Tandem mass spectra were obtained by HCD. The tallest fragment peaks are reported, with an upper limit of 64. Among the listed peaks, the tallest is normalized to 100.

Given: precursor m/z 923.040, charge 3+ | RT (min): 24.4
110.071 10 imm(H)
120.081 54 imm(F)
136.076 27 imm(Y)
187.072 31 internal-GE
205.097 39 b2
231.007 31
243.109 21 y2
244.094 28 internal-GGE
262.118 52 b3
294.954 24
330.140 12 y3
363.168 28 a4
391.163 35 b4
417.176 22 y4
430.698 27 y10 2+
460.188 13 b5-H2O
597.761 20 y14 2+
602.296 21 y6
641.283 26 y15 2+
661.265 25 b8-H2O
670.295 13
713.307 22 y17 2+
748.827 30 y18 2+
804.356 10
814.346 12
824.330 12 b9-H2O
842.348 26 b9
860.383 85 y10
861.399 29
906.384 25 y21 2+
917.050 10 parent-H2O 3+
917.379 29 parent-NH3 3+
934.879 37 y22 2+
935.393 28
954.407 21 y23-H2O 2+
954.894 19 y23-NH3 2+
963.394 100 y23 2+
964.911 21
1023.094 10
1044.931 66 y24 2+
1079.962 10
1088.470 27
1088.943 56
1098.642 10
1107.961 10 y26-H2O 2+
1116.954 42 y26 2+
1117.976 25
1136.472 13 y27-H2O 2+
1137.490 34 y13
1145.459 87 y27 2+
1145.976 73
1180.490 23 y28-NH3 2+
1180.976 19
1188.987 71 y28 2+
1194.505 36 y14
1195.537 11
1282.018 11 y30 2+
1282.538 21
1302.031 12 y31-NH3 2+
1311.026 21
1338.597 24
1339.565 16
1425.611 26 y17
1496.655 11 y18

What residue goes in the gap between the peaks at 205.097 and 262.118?
Gap: 57.021 | Match: glycine (G) | Residue mass: 57.021

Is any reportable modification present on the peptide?
No.

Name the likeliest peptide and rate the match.
- FGGESGGSYGGGEEASGSGGGYGGGSGKSSHS (confidence 99%)

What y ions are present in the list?
y2, y3, y4, y6, y10, y13, y14, y15, y17, y18, y21, y22, y23, y24, y26, y27, y28 and y30.

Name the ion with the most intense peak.
m/z: 963.394 | Ion: y23 2+ | Description: the last 23 residues (GGGEEASGSGGGYGGGSGKSSHS), charge 2+

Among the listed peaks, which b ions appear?
b2, b3, b4 and b9.

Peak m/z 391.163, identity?
At m/z 391.163 the ion is b4, which denotes the first 4 residues (FGGE), charge 1+.